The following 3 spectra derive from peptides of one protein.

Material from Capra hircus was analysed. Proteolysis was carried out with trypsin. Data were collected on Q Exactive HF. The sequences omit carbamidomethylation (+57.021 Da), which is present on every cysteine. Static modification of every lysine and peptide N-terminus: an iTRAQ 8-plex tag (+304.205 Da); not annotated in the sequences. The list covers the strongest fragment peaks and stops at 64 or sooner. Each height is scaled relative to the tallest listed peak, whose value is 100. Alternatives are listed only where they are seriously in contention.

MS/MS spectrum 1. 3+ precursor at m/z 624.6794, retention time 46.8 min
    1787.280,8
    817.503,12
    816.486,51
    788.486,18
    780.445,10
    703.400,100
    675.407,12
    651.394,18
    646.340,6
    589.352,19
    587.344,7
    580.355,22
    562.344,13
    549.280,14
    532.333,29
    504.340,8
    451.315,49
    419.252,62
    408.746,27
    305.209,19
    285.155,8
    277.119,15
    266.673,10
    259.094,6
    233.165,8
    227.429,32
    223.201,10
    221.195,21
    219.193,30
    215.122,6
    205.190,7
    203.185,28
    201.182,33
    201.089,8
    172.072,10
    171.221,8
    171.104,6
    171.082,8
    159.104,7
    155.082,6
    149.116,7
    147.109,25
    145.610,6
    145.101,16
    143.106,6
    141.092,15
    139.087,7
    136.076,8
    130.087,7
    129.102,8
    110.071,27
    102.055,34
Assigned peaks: imm. E 102.055, int. GN 172.072, int. IGN 285.155, intact tag 305.209, b1 419.252, y1 451.315, a2 504.340, b2 532.333, y2-H2O 562.344, y2 580.355, b3 589.352, y3 651.394, a4 675.407, b4 703.400, y4 780.445, a5 788.486, b5 816.486
Leading candidate: NIGNLFEEAEK (99%)

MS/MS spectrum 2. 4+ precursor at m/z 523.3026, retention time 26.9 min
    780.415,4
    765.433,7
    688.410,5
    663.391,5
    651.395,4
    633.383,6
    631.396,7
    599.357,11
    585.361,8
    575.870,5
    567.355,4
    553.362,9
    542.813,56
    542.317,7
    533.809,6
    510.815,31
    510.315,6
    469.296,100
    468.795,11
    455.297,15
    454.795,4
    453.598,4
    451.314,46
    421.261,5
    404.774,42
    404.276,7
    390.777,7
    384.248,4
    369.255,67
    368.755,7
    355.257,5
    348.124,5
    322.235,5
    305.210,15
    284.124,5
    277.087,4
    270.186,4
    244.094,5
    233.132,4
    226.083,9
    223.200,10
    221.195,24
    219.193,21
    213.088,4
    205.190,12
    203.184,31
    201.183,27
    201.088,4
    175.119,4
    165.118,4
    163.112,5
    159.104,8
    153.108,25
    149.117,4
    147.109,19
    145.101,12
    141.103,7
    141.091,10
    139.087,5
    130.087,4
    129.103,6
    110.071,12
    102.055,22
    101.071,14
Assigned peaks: imm. Q 101.071, imm. E 102.055, intact tag 305.210, b1²⁺ 369.255, b2²⁺ 404.774, y1 451.314, b3²⁺ 469.296, b4-H2O²⁺ 533.809, b4²⁺ 542.813, b5²⁺ 599.357, y3-H2O 633.383, y3 651.395, b6²⁺ 663.391, y4 765.433
Leading candidate: KAEM(+15.99)LQNEAK (99%)

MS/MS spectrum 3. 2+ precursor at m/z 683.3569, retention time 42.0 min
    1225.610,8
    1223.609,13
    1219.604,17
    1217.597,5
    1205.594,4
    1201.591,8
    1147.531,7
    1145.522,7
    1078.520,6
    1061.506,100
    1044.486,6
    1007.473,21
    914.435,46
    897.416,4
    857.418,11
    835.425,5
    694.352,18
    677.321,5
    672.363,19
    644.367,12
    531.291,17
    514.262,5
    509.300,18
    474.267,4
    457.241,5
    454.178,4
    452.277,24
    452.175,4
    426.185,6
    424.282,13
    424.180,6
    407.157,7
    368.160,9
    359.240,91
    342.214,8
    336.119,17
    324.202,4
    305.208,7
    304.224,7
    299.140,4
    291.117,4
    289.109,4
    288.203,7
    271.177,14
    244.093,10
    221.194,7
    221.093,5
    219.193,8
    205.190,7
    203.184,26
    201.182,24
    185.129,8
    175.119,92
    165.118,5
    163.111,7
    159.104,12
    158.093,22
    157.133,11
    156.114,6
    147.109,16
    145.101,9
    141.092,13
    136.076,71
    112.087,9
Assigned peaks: imm. R-NH3 112.087, imm. Y 136.076, int. AL-CO 157.133, y1-NH3 158.093, y1 175.119, int. AL 185.129, int. GY 221.093, int. GDA 244.093, y2-NH3 271.177, y2 288.203, int. YGD 336.119, y3-NH3 342.214, y3 359.240, int. YGDA 407.157, a1 424.282, b1 452.277, y4-NH3 457.241, y4 474.267, b2 509.300, y5-NH3 514.262, y5 531.291, a3 644.367, b3 672.363, y6-NH3 677.321, y6 694.352, b4 835.425, y7 857.418, y8-NH3 897.416, y8 914.435, b6 1007.473, b7 1078.520
Leading candidate: FGYYGDALR (99%)

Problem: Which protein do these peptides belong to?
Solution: Laminin subunit beta-1 (LAMB1, A0A452G4X2).